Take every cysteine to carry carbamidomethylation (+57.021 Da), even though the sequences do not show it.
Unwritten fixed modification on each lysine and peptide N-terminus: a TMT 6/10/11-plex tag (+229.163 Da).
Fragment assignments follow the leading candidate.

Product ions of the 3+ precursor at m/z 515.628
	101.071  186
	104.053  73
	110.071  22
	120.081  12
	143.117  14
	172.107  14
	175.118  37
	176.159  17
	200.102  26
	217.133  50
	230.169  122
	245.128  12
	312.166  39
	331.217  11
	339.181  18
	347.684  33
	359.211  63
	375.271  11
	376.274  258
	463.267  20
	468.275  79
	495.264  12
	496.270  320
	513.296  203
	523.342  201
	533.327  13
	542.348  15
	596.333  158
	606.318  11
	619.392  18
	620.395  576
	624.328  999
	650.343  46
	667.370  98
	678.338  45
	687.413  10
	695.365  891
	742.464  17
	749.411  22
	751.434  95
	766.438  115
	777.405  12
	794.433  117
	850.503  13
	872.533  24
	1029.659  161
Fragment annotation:
y1 +K	376.274
y2 +F	523.342
y3 +P	620.395
y4 +M	751.434
y5 +V	850.503
b1 +E	359.211
b2 +H	496.270
b3 +Q	624.328
b4 +A	695.365
b5 +V	794.433
b3-18	606.318
b4-17	678.338
b4-18(2+)	339.181
b5-17	777.405
a1	331.217
a2	468.275
a3	596.333
a4	667.370
a5	766.438
int. QA-28	172.107
int. QA	200.102
int. PF-28	217.133
int. PF	245.128
immonium Q	101.071
immonium M	104.053
immonium H	110.071
immonium F	120.081
cleaved tag	230.169
First choice: EHQAVMPFK
Chance of being right: 0.99
PTMs: only the fixed ones; Monoisotopic mass: 1543.8587 Da; Matched intensity: 87%; Backbone bonds with an ion: 8 of 8; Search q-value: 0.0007; From protein: ZP domain-containing protein (NEMVEDRAFT_v1g245496, A7SIJ9); Organism: Nematostella vectensis; Observed mass: 1543.862 Da

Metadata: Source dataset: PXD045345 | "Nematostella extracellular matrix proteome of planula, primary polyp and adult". The sample derives from Nematostella vectensis. Experimental condition: material: decellularized mesoglea (extracellular matrix). The digest was prepared with trypsin. Mass spectrometer: Q Exactive.